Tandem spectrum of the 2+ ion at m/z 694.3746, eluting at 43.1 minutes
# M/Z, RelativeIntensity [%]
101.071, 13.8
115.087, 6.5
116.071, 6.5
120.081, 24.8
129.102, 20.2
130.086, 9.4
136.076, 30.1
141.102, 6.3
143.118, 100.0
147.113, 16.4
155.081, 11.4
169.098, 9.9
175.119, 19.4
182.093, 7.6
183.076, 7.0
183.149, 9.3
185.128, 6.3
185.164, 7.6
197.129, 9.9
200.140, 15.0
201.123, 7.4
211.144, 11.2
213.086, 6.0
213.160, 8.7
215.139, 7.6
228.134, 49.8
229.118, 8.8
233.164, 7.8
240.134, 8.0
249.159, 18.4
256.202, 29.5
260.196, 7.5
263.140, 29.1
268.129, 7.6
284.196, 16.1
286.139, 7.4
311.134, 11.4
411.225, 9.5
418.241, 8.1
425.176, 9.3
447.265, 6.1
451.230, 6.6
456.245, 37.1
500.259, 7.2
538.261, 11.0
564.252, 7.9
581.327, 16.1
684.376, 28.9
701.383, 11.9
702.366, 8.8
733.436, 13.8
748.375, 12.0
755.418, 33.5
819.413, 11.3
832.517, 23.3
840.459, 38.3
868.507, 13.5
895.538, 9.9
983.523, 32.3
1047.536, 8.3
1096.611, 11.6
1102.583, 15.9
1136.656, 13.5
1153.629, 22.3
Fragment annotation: 175.12 -> y1 | 564.25 -> y4 | 748.38 -> y6 | 819.41 -> y7 | 228.13 -> b2 | 456.25 -> b4 | 500.26 -> y4-CH4SO | 684.38 -> y6-CH4SO | 755.42 -> y7-CH4SO | 983.52 -> y9-CH4SO | 1096.61 -> y10-CH4SO | 1153.63 -> y11-CH4SO | 143.12 -> a1 | 200.14 -> a2 | 286.14 -> GLD internal | 101.07 -> immonium Q
Putative peptide: (cam)-IGLDLAALNM(ox)QR
P(correct): 0.75
Other possibilities: none in contention
Neutral mass: 1386.735 Da

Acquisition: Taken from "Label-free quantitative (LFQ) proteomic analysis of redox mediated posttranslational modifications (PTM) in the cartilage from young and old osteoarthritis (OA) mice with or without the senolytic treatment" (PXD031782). This one is from Mus musculus. Recorded for this sample: strain: C57BL/6; material: knee joint cartilage; health: osteoarthritis (anterior cruciate ligament transection). Protease used: trypsin. Run on Q Exactive HF.